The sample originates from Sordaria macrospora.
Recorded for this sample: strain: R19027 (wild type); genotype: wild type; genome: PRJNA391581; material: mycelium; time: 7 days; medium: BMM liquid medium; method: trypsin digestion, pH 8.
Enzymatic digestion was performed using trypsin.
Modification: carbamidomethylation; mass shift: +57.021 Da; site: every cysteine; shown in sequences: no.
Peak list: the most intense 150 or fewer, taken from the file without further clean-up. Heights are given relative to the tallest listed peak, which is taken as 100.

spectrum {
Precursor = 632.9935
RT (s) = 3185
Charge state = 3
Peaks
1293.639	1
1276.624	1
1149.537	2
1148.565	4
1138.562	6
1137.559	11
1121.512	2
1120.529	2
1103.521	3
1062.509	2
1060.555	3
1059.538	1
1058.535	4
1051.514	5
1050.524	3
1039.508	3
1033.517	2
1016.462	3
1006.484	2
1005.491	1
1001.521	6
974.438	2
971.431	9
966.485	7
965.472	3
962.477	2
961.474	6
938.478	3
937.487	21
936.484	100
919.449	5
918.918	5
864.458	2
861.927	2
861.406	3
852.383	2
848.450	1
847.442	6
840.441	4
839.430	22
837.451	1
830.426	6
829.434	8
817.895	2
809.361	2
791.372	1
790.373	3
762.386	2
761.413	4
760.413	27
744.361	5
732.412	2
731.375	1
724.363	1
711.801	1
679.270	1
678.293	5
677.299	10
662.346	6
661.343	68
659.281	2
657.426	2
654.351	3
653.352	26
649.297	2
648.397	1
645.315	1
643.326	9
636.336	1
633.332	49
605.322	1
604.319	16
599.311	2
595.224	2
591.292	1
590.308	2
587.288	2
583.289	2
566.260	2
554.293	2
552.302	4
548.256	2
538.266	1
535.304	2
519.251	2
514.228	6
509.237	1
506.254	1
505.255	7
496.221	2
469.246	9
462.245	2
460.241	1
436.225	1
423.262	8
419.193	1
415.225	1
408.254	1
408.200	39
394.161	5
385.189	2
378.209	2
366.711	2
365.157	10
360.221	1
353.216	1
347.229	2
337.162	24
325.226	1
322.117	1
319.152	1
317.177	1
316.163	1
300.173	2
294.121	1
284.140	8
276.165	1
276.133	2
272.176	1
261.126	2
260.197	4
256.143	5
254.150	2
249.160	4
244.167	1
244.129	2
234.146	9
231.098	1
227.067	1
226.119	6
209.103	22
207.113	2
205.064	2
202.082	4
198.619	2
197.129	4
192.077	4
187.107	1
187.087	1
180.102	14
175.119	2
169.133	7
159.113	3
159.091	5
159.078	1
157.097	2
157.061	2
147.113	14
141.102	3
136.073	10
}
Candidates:
#1 AHQAPVGVSNPWTEYIK (prob. 99%)
Mods: none
Precursor mass error: +3.0 ppm
Explained intensity: 66%
Bonds covered: 15 of 16
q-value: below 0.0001
Protein match: SET domain-containing protein (SMACR_06551, A0A8S8ZS57)
Position in protein: 103-119
Order not shown by the fragments: A1-H2
Ion assignments: immonium Y (136.073) | y1 (147.113) | internal VG (157.097) | immonium W (159.091) | internal VS-CO (159.113) | internal PV-CO (169.133) | internal VS (187.107) | internal PV (197.129) | internal SN (202.082) | b2 (209.103) | internal GVS-H2O (226.119) | internal TE (231.098) | internal GVS (244.129) | internal PVG (254.150) | internal PW-CO (256.143) | y2 (260.197) | internal PW (284.140) | b3-H2O (319.152) | b3 (337.162) | internal PVGV (353.216) | internal PWT (385.189) | internal TEY (394.161) | b4 (408.200) | y3 (423.262) | b5 (505.255) | b5 isotope (506.254) | internal PWTE (514.228) | y4 (552.302) | internal PVGVSN (554.293) | b6-NH3 (587.288) | b6 (604.319) | b6 isotope (605.322) | b7-H2O (643.326) | y5 (653.352) | y5 isotope (654.351) | b7 (661.343) | b7 isotope (662.346) | a8 (732.412) | b8 (760.413) | b8 isotope (761.413) | internal PWTEYI (790.373) | internal PWTEYI isotope (791.372) | b9-H2O (829.434) | b9-NH3 (830.426) | y6 (839.430) | y6 isotope (840.441) | b9 (847.442) | b9 isotope (848.450) | y7-NH3 (919.449) | y7 (936.484) | y7 isotope (937.487) | y8 (1050.524) | b11 (1058.535) | b11 isotope (1059.538) | y9-NH3 (1120.529) | y9 (1137.559) | y9 isotope (1138.562) | y11-NH3 (1276.624) | y11 (1293.639)
Likely also present: IM[+15.9949]GTFQDSFSDHFHSEISTISK, charge 4, m/z 633.29; its peaks: y2 (234.146) | b2 (261.126) | y3 (347.229) | b4 (419.193) | y6 (648.397) | y9 (1001.521)